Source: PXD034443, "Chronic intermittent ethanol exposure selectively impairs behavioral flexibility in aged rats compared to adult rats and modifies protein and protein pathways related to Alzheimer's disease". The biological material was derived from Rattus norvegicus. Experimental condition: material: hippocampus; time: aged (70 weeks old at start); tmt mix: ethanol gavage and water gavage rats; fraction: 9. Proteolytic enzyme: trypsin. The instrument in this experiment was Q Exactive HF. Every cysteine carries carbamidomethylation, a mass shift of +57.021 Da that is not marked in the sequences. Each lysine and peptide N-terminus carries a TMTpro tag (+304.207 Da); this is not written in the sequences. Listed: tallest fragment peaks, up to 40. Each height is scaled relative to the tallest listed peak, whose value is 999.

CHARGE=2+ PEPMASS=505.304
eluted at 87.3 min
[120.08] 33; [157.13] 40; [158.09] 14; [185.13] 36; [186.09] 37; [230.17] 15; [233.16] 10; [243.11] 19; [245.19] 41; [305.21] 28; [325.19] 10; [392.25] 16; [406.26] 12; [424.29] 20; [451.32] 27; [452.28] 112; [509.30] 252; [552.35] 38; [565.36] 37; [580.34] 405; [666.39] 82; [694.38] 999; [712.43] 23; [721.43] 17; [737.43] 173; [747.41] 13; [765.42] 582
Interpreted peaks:
120.08,immonium F
157.13,internal AI-CO
158.09,internal AN-CO
185.13,internal AI
186.09,internal AN
243.11,internal GAN
245.19,y2+
305.21,whole tag
424.29,a1+
452.28,b1+
509.30,b2+
552.35,a3+
580.34,b3+
666.39,a4+
694.38,b4+
737.43,a5+
747.41,b5-H2O+
765.42,b5+
Putative peptide: FGANAIL (95%)
PTMs: only the fixed ones
Monoisotopic mass: 1008.5929 Da
Intensity explained: 95%
Bonds covered: 5 of 6
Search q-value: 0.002
Precursor neutral mass: 1008.593 Da
Cleavage: one end was not made by the enzyme
Stretches of unproven order: none